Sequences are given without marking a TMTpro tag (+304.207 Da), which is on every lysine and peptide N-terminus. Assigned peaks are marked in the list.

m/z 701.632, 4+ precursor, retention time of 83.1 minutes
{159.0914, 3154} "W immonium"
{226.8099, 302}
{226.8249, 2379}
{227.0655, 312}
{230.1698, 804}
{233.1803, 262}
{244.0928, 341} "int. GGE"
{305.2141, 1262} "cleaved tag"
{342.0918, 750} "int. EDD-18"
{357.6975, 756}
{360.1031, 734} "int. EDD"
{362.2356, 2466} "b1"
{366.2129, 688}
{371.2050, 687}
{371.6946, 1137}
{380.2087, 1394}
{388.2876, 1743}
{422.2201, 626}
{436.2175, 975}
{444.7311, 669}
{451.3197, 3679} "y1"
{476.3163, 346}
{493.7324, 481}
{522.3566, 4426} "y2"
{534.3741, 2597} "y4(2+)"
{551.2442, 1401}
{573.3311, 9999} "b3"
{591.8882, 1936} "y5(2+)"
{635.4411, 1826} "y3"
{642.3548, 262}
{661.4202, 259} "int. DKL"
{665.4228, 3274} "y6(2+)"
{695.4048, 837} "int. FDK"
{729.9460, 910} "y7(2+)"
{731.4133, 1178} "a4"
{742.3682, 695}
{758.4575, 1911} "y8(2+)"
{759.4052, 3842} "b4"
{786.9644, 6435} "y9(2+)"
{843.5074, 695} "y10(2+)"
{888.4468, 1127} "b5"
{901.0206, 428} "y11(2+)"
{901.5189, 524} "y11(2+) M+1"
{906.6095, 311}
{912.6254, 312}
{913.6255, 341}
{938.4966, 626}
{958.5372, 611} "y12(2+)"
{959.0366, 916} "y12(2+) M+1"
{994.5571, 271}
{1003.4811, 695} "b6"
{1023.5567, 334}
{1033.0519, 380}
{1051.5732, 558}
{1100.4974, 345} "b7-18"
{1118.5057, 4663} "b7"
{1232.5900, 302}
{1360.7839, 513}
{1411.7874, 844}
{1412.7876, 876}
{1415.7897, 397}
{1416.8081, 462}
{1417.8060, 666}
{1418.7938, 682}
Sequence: GPNWEDDLGGEFDKLAK - confident
Modifications: only the fixed ones
Molecular formula: C108[13C]21H198N24[15N]6O38
Monoisotopic mass: 2802.5010 Da
Explained intensity: 72%
Cleavages seen: 15 of 16
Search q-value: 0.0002
Observed mass: 2802.499 Da

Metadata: Cleaved with trypsin. For these measurements the instrument was Orbitrap Fusion Lumos.